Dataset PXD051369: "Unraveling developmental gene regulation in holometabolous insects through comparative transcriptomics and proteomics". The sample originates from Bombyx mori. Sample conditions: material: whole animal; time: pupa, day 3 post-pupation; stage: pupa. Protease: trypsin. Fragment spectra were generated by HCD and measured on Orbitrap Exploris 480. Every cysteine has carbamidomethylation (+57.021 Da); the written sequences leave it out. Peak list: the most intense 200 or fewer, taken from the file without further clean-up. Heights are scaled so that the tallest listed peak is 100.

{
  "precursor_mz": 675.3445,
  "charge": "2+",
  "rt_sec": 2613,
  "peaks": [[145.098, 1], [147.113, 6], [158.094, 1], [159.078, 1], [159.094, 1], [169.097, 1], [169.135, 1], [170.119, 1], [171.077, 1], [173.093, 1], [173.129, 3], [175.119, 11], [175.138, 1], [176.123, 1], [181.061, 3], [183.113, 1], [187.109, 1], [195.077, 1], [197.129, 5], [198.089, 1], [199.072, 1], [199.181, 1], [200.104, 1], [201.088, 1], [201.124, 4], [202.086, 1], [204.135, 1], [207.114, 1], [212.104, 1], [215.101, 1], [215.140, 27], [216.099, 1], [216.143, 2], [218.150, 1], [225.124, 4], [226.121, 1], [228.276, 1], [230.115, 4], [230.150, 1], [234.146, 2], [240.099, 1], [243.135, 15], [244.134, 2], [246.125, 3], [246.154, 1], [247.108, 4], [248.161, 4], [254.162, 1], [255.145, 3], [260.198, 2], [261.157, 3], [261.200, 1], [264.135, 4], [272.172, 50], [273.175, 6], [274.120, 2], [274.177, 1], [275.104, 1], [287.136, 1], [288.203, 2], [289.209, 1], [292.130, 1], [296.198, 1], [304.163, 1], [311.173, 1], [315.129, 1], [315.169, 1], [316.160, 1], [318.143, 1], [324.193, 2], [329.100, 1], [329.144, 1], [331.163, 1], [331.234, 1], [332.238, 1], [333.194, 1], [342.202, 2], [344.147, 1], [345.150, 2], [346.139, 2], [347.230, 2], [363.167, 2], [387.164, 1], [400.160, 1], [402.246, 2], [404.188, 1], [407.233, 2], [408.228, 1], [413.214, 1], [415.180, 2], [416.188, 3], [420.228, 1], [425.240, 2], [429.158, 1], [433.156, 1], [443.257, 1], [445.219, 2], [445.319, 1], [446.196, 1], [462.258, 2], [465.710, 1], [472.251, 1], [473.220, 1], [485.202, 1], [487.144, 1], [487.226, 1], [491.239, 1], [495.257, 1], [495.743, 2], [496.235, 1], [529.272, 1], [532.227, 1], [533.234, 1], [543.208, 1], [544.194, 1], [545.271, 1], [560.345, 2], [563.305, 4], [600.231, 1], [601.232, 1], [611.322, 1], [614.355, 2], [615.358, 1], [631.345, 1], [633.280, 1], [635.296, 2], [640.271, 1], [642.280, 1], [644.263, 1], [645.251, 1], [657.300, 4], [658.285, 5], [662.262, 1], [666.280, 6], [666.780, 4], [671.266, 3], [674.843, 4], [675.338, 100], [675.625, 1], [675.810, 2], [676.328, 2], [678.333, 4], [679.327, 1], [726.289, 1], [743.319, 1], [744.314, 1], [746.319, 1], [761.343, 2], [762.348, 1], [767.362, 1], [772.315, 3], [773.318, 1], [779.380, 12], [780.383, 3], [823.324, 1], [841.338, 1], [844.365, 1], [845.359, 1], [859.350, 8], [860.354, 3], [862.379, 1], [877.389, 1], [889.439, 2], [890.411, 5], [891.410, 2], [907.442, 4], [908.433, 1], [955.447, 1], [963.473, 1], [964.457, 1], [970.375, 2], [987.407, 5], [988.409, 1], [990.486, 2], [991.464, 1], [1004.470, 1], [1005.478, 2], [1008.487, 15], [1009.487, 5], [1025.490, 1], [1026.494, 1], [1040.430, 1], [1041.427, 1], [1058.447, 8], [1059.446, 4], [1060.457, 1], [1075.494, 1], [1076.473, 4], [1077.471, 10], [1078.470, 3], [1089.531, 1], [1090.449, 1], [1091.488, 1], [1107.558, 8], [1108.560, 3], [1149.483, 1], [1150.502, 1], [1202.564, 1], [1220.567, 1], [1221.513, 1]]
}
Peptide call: EIVTQTDTDVTK
Probability correct: 0.99
Also possible: none close
Mods: none; Bonds covered: 10 of 11; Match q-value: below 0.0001; Observed mass: 1348.674 Da; Residues the ladder does not order: E1-I2
Peak labels: [(147.113, "y1"), (248.161, "y2"), (347.230, "y3"), (462.258, "y4"), (563.305, "y5"), (678.333, "y6"), (779.380, "y7"), (907.442, "y8"), (1008.487, "y9"), (1107.558, "y10"), (243.135, "b2"), (342.202, "b3"), (230.150, "y2-H2O"), (890.411, "y8-NH3"), (445.219, "y8-H2O 2+"), (991.464, "y9-NH3"), (495.743, "y9-H2O 2+"), (496.235, "y9-NH3 2+"), (545.271, "y10-H2O 2+"), (225.124, "b2-H2O"), (324.193, "b3-H2O"), (425.240, "b4-H2O"), (215.140, "a2"), (331.163, "int. TQT"), (433.156, "int. TDTD"), (216.143, "a2 M+1"), (780.383, "y7 M+1"), (891.410, "y8-NH3 M+1"), (1009.487, "y9 M+1"), (1108.560, "y10 M+1")]